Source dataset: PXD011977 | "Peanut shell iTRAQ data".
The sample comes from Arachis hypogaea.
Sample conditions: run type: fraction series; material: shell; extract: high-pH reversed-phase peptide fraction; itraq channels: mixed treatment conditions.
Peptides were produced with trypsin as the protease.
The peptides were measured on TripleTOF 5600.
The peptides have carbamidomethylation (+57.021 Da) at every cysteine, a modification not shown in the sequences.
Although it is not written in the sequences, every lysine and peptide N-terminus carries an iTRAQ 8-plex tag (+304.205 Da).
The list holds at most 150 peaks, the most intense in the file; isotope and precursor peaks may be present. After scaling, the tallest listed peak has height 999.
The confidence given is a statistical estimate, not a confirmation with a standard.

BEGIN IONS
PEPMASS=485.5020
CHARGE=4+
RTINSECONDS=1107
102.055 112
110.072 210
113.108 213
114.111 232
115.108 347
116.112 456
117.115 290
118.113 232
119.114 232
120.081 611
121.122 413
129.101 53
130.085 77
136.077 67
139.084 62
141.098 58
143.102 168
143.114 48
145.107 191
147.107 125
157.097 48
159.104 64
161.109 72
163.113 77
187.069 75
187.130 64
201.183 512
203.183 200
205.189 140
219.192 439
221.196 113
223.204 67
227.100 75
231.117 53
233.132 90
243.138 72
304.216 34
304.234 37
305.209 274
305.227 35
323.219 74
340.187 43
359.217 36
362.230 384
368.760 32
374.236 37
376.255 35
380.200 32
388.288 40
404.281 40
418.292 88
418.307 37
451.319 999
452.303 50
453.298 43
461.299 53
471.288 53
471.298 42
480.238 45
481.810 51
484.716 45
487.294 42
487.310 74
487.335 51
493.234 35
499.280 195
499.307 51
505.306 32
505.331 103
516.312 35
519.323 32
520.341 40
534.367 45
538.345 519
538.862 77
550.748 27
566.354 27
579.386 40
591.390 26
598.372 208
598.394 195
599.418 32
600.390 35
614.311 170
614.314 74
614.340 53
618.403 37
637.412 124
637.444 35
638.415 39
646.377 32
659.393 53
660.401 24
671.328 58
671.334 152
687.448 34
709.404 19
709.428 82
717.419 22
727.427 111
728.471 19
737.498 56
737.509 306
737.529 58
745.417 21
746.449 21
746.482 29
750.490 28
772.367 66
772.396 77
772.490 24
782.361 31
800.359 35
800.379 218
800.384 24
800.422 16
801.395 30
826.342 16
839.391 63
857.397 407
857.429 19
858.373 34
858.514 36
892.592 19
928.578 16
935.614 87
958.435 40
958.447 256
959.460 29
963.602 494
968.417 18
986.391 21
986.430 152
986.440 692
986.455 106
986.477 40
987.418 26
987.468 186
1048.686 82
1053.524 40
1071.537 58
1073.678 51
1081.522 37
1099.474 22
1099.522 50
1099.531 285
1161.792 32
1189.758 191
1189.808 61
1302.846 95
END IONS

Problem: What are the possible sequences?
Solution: GHDGEGELLEFK, almost certain, 99%

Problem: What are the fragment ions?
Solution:
ion	m/z
y1	451.319
reporter	116.112
reporter	121.122
b6	857.397
b1	362.230
reporter	115.108
reporter	117.115
b8	1099.531
tag ion	305.209
a7	958.447
reporter	118.113
reporter	114.111
reporter	119.114
b5	800.379
reporter	113.108
imm. H	110.072
y2	598.394
b4	671.334
imm. E	102.055
y3	727.427
b7	986.455
y3-H2O	709.428
b3	614.314
b6-H2O	839.391
a8	1071.537
b10++	671.328
a2	471.298
b8-H2O	1081.522
b5-H2O	782.361
b7-H2O	968.417

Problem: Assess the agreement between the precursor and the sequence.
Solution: Computed m/z 485.5150, giving -26.7 ppm error.

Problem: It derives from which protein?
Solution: peptidylprolyl isomerase (Ahy_A09g045817, A0A445BN90), residues 318 to 329 (other genes whose proteins hold it: 1).

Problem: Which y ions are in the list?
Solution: y1, y2 and y3.

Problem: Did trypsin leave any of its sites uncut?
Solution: The peptide contains none.